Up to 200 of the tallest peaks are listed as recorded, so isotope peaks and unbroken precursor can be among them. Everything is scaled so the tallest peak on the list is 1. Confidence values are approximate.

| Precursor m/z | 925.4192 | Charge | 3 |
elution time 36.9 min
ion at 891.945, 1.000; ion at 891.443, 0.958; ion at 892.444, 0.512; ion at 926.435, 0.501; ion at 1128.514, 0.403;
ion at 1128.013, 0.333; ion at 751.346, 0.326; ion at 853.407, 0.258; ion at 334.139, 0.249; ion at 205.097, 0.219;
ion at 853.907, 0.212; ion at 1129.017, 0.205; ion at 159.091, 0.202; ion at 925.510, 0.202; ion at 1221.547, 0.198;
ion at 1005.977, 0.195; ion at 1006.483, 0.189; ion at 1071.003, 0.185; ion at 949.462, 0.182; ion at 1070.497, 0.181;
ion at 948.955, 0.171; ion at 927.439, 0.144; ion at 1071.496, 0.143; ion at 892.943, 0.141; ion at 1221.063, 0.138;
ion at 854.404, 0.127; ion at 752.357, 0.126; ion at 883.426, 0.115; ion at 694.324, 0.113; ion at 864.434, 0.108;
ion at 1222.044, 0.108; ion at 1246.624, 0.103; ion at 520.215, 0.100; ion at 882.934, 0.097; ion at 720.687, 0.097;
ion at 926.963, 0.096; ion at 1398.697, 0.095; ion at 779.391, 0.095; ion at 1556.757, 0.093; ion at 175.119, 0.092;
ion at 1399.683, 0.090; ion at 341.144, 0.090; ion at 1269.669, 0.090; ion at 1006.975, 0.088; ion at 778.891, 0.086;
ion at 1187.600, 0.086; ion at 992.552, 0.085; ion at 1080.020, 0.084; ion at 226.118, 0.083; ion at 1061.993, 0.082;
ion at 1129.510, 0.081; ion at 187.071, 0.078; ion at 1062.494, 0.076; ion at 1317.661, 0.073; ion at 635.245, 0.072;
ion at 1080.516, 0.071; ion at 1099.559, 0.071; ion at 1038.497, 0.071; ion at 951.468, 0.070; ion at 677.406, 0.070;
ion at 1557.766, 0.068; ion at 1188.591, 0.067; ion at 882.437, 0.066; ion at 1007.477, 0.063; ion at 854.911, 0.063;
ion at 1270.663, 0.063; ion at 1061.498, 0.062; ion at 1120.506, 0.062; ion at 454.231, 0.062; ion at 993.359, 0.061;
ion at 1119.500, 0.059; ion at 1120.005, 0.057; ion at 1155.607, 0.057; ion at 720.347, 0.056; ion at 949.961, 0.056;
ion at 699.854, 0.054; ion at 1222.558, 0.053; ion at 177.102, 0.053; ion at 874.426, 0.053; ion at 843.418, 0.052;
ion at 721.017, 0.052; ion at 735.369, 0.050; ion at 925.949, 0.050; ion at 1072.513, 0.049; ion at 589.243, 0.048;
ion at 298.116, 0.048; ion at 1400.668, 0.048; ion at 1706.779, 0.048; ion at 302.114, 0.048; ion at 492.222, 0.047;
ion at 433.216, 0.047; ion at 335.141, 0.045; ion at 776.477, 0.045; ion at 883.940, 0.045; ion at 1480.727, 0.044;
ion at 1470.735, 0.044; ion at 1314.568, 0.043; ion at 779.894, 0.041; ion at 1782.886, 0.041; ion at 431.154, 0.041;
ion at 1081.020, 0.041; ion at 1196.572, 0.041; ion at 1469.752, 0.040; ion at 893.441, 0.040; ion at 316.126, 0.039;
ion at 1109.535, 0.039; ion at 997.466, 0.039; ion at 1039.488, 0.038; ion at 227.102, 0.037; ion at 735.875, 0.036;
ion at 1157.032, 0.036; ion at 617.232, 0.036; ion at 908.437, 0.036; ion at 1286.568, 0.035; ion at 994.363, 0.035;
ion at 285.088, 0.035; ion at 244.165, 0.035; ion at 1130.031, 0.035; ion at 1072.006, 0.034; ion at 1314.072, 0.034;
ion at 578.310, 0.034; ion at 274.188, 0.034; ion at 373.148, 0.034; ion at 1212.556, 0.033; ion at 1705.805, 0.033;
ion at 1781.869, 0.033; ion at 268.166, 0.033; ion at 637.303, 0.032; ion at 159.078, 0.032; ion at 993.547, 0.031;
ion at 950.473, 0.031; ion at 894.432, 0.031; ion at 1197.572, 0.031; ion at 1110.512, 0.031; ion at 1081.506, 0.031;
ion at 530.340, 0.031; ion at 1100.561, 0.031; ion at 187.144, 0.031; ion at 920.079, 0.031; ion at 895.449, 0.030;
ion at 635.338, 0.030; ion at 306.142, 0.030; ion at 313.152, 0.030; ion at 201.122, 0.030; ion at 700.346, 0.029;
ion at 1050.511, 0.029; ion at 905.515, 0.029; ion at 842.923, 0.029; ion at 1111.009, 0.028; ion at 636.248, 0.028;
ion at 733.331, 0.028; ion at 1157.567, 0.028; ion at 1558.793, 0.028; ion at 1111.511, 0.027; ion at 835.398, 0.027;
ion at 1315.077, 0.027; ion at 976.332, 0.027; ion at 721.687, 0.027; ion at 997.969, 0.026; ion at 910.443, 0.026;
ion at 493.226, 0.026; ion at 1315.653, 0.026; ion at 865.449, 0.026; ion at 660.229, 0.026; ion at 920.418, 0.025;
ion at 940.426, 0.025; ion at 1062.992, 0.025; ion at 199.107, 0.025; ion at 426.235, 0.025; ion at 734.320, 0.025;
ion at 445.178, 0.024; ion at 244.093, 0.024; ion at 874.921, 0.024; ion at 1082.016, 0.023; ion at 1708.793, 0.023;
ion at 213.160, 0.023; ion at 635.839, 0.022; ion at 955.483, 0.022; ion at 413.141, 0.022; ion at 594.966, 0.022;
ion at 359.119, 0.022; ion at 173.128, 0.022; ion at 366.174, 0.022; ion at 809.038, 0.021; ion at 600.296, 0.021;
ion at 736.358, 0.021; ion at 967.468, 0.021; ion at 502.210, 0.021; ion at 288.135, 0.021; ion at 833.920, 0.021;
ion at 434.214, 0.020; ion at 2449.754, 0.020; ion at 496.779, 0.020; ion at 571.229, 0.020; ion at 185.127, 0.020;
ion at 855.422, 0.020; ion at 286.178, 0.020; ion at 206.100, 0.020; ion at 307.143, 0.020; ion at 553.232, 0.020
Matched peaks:
int SA: 159.078
immonium W: 159.091
y1: 175.119
a2: 177.102
int GE: 187.071
b2: 205.097
b2 iso1: 206.100
int PQ: 226.118
int EN: 244.093
y2: 274.188
int WD: 302.114
a3: 306.142
int PQS: 313.152
b3-H2O: 316.126
b3: 334.139
b3 iso1: 335.141
int DPQ: 341.144
int DEN: 359.119
int GEW: 373.148
int EWD-H2O: 413.141
int EWD: 431.154
a4: 492.222
a4 iso1: 493.226
y8²⁺: 496.779
b4-H2O: 502.210
b4: 520.215
y4: 530.340
y9²⁺: 578.310
b5-H2O: 617.232
b5: 635.245
y10²⁺: 635.338
y10²⁺ iso1: 635.839
b5 iso1: 636.248
y5: 677.406
y11²⁺: 699.854
y12²⁺: 735.369
y12²⁺ iso1: 735.875
y6: 776.477
y13²⁺: 778.891
y13²⁺ iso1: 779.391
y13²⁺ iso2: 779.894
y14-H2O²⁺: 833.920
y14²⁺: 842.923
y14²⁺ iso1: 843.418
y15-H2O²⁺: 882.437
y15-NH3²⁺: 882.934
y15²⁺: 891.443
y15²⁺ iso1: 891.945
y15²⁺ iso2: 892.444
y15²⁺ iso3: 892.943
y7: 905.515
y16²⁺: 948.955
y16²⁺ iso1: 949.462
y16²⁺ iso2: 949.961
b8-NH3: 976.332
y8: 992.552
b8: 993.359
b8 iso1: 994.363
y17-NH3²⁺: 997.466
y17-NH3²⁺ iso1: 997.969
y17²⁺: 1005.977
y17²⁺ iso1: 1006.483
y18-H2O²⁺: 1061.498
y18-H2O²⁺ iso1: 1061.993
y18-H2O²⁺ iso2: 1062.494
y18-H2O²⁺ iso3: 1062.992
y18²⁺: 1070.497
y18²⁺ iso1: 1071.003
y18²⁺ iso2: 1071.496
y18²⁺ iso3: 1072.006
y19-NH3²⁺: 1119.500
y19-NH3²⁺ iso1: 1120.005
y19-NH3²⁺ iso2: 1120.506
y19²⁺: 1128.013
y19²⁺ iso1: 1128.514
y19²⁺ iso2: 1129.017
y19²⁺ iso3: 1129.510
y9: 1155.607
y20²⁺: 1221.063
y10: 1269.669
y10 iso1: 1270.663
y22²⁺: 1314.072
y22²⁺ iso1: 1314.568
y22²⁺ iso2: 1315.077
y11: 1398.697
y12: 1469.752
y13: 1556.757
y13 iso1: 1557.766
y15: 1781.869
y15 iso1: 1782.886
Proposed sequence: FGEWDENDPQSAENYSEVFNK[+14.0157]VR [probable, 85%]
Mods: methylation on K21 | Elemental formula: C122H172N32O43 | Monoisotopic mass: 2773.2256 Da | Mass error: +3.7 ppm | Intensity explained: 59% | Precursor neutral mass: 2773.236 Da

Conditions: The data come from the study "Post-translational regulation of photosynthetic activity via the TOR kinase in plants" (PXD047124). Source species: Nicotiana benthamiana. Sample conditions: material: leaf; treatment: biotin labelling; extract: streptavidin enrichment of biotinylated proteins. The sample was digested using trypsin. Spectra from Q Exactive, fragmentation method HCD.